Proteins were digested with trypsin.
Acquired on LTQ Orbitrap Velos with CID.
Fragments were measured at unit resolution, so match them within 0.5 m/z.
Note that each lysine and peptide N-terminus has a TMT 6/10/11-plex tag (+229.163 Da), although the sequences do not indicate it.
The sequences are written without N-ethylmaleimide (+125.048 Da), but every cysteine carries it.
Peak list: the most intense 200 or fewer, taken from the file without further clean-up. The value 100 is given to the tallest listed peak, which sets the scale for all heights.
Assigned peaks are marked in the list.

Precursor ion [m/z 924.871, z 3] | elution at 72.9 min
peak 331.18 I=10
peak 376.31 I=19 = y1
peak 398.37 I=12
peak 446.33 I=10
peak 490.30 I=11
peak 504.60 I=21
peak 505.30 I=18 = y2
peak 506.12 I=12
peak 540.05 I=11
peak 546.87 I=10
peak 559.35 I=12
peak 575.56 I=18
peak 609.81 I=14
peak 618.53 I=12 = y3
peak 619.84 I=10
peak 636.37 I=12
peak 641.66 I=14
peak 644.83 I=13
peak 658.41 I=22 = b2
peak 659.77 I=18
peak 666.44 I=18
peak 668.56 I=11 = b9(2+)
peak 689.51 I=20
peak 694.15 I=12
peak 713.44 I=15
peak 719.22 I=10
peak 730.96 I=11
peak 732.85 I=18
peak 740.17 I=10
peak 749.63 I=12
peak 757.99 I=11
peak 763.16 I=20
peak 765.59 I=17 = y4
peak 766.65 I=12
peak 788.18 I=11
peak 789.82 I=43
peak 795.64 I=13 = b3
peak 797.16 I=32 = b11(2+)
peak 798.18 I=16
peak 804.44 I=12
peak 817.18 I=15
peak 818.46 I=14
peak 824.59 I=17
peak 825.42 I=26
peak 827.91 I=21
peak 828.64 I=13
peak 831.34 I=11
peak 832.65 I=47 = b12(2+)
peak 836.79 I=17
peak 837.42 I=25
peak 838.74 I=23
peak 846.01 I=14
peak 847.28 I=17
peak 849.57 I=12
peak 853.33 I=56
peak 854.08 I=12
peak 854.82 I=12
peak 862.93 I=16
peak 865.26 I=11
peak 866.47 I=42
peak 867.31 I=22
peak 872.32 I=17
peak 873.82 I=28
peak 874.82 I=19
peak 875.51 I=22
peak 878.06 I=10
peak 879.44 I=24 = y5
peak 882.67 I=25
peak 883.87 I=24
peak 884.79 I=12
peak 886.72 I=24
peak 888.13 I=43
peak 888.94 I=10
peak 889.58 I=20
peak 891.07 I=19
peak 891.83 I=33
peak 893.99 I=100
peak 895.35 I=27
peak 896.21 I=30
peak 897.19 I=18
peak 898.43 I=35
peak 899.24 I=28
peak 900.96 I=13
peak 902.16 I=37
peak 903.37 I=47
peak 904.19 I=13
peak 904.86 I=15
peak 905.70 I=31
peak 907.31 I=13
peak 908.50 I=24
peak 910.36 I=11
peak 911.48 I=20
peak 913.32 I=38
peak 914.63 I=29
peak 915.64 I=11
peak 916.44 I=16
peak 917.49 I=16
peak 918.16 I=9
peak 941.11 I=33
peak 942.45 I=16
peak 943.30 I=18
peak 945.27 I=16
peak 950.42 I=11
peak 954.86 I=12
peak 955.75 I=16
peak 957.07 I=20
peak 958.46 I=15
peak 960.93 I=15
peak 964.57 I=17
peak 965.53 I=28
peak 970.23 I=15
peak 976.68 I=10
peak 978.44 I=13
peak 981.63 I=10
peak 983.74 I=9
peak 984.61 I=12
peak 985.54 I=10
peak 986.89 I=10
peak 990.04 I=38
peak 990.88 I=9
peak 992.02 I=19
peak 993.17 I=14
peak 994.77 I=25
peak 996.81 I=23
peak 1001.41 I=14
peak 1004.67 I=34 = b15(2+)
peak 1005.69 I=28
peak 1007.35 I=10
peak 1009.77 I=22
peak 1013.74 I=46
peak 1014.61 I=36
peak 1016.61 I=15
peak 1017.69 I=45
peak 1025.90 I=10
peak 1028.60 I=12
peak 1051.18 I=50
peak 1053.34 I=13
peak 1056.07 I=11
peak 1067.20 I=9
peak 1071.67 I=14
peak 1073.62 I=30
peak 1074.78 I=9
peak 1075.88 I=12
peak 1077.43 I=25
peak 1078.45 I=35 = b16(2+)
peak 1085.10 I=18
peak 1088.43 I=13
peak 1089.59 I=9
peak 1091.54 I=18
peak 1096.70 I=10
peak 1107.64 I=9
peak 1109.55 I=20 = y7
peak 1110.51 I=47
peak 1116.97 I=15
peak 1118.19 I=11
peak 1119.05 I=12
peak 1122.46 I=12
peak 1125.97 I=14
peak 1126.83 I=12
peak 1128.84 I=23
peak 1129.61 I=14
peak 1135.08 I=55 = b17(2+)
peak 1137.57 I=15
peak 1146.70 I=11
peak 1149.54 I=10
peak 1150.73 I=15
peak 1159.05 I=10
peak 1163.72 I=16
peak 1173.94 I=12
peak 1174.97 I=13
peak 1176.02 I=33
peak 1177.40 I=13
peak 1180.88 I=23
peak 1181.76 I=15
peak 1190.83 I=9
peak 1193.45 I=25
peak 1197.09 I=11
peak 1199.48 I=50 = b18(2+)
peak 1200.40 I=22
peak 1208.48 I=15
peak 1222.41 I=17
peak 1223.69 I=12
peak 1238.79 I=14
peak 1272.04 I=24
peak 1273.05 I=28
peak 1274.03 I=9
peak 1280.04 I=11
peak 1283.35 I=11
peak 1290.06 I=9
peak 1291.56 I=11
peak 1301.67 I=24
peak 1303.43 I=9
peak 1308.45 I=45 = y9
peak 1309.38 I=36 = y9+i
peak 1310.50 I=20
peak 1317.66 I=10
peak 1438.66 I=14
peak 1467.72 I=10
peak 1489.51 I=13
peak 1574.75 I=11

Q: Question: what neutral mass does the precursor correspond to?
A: M = (m/z − 1.00728) × 3 = 2771.591 Da.

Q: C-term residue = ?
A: That is lysine (K).

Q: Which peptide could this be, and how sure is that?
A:
- KAHVLAASVEQATENFLEK (99%)

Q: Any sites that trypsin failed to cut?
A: Yes, 1; the enzyme did not cut after K1.